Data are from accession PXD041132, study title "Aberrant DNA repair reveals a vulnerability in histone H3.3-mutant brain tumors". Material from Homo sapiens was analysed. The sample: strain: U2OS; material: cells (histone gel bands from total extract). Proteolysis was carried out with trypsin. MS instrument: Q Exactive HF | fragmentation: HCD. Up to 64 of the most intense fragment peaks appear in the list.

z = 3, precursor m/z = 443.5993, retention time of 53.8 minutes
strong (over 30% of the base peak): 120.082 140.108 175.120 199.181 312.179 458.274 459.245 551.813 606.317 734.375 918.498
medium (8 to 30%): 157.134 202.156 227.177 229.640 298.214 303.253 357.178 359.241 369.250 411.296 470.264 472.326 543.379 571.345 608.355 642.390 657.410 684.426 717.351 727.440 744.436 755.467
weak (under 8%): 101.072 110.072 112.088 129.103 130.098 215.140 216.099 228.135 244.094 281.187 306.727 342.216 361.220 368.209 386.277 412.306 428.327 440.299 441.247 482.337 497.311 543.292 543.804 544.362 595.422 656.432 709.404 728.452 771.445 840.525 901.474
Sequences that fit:
* LLK[+56.0262]K[+56.0262]QFFHR [probable, 90%]
Calculated monoisotopic mass: 1327.7765 Da
Mass error: -0.3 ppm
Share of listed intensity explained: 49%
Bond coverage: 8 of 8
Source protein: Translocation protein SEC62 (SEC62, Q99442)
Stretches of unproven order: none
Matched peaks: 101.072 (Q immonium); 110.072 (H immonium); 112.088 (R-NH3 immonium); 120.082 (F immonium); 175.120 (y_1); 199.181 (a_2); 227.177 (b_2); 298.214 (b_4++); 312.179 (y_2); 368.209 (y_7+++); 369.250 (internal K[+56.0262]K[+56.0262]); 411.296 (b_3); 459.245 (y_3); 482.337 (internal LK[+56.0262]K[+56.0262]); 497.311 (internal K[+56.0262]K[+56.0262]Q); 551.813 (y_7++); 595.422 (b_4); 606.317 (y_4); 608.355 (y_8++); 717.351 (y_5-NH3); 734.375 (y_5); 901.474 (y_6-NH3); 918.498 (y_6)